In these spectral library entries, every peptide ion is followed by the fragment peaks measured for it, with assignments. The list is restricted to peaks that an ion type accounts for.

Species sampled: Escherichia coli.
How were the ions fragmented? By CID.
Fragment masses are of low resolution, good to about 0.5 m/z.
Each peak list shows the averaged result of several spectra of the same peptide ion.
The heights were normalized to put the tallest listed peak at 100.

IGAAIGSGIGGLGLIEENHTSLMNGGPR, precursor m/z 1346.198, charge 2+
<631.40, 32> y_6; <744.30, 16> y_7
<831.40, 46> y_8; <932.50, 48> y_9
<933.50, 20> y_9 isotope; <1006.50, 16> b_13-H2O
<1033.10, 16> y_20^2; <1061.70, 24> y_21^2
<1069.50, 29> y_10; <1070.50, 21> y_10 isotope
<1105.30, 19> y_22^2; <1133.90, 43> y_23^2
<1183.60, 66> y_11; <1184.70, 33> y_11 isotope
<1190.10, 34> y_24^2; <1250.70, 15> b_15
<1261.20, 16> y_26^2; <1295.60, 19> y_12-NH3
<1312.50, 43> y_12; <1423.70, 17> y_13-H2O
<1424.60, 19> y_13-NH3; <1441.60, 80> y_13
<1442.60, 48> y_13 isotope; <1554.70, 47> y_14
<1555.80, 39> y_14 isotope; <1667.70, 25> y_15
<1724.80, 100> y_16; <1725.80, 48> y_16 isotope
<1760.00, 19> b_19; <1861.00, 19> b_20
<1862.10, 17> b_20 isotope; <1894.80, 33> y_18
<1935.00, 19> y_19-NH3; <1936.10, 19> y_19-NH3 isotope
<1952.00, 63> y_19; <1953.00, 68> y_19 isotope
Estimated confidence: 0.99

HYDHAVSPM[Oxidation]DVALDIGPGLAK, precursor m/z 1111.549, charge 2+
<398.30, 22> b_3-H2O; <416.40, 17> b_3
<485.30, 19> y_5; <542.50, 47> y_6
<553.10, 20> b_4; <624.30, 35> b_5
<655.50, 96> y_7; <656.40, 25> y_7 isotope
<695.40, 17> a_6; <723.30, 100> b_6
<770.50, 25> y_8; <792.50, 35> b_7-H2O
<810.40, 53> b_7; <869.50, 18> b_16^2
<883.70, 17> y_9; <954.60, 32> y_10
<955.70, 20> y_10 isotope; <1038.50, 32> b_20^2
<1043.40, 28> y_20^2; <1053.50, 62> y_11
<1169.70, 47> b_10; <1170.60, 18> b_10 isotope
<1268.60, 23> b_11; <1412.60, 53> y_14
<1452.60, 23> b_13; <1499.60, 72> y_15
<1500.60, 49> y_15 isotope; <1567.60, 58> b_14
<1568.60, 45> b_14 isotope; <1598.80, 31> y_16
<1599.80, 25> y_16 isotope; <1669.80, 17> y_17
<1680.70, 38> b_15; <1681.80, 23> b_15 isotope
<1737.70, 25> b_16; <1806.90, 28> y_18
Estimated confidence: 0.99

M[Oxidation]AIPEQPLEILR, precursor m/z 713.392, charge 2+
<219.10, 3> b_2; <314.10, 1> b_3-H2O
<332.10, 30> b_3; <547.90, 7> y_9^2
<604.30, 6> y_10^2; <740.40, 6> y_6
<741.50, 2> y_6 isotope; <868.50, 3> y_7
<1025.50, 2> b_9; <1094.50, 100> y_9
<1095.50, 43> y_9 isotope; <1138.50, 1> b_10
Estimated confidence: 0.99